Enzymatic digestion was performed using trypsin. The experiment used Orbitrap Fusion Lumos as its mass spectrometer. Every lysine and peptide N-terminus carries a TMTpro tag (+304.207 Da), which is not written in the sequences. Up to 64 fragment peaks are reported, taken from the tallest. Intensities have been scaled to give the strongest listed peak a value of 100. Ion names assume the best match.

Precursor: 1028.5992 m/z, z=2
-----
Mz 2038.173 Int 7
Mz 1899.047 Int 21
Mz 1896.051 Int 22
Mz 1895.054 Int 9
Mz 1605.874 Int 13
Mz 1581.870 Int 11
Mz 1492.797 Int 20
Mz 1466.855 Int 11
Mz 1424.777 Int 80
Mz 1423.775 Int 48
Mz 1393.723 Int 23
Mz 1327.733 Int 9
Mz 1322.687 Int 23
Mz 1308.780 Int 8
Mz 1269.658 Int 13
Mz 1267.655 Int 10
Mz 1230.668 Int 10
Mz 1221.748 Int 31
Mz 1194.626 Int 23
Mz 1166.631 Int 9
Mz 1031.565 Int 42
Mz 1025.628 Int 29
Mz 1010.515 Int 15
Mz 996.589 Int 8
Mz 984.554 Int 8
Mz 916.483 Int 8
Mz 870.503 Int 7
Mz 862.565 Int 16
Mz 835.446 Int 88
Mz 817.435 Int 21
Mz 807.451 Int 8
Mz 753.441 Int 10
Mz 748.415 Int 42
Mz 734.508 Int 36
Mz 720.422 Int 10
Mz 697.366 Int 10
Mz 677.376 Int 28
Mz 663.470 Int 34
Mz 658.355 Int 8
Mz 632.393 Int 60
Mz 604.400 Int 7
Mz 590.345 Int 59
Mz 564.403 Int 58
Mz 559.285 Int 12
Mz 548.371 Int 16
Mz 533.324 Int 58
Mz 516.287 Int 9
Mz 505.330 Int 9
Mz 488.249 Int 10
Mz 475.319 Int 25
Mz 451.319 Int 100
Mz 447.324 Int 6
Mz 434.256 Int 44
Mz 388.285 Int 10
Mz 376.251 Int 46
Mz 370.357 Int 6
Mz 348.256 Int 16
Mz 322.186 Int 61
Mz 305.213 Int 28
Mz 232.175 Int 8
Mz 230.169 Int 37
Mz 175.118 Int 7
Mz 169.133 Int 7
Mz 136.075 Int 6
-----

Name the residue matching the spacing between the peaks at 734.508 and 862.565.
The peaks are 128.057 apart, matching glutamine (Q) with residue mass 128.059.

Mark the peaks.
{"136.075": "immonium Y", "305.213": "intact tag", "348.256": "a1+", "376.251": "b1+", "447.324": "a2+", "451.319": "y1+", "475.319": "b2+", "488.249": "int PVYQ", "559.285": "int PVYQA", "564.403": "y2+", "590.345": "b3+", "658.355": "int PVYQAV", "663.470": "y3+", "677.376": "b4+", "720.422": "a5+", "734.508": "y4+", "748.415": "b5+", "807.451": "a6+", "817.435": "b6-H2O+", "835.446": "b6+", "862.565": "y5+", "1025.628": "y6+", "1031.565": "b8+", "1166.631": "a9+", "1194.626": "b9+", "1221.748": "y8+", "1308.780": "y9+", "1322.687": "b10+", "1393.723": "b11+", "1466.855": "y11+", "1492.797": "b12+", "1581.870": "y12+", "1605.874": "b13+"}

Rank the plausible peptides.
AVDSASPVYQAVIK
Conf.: 99%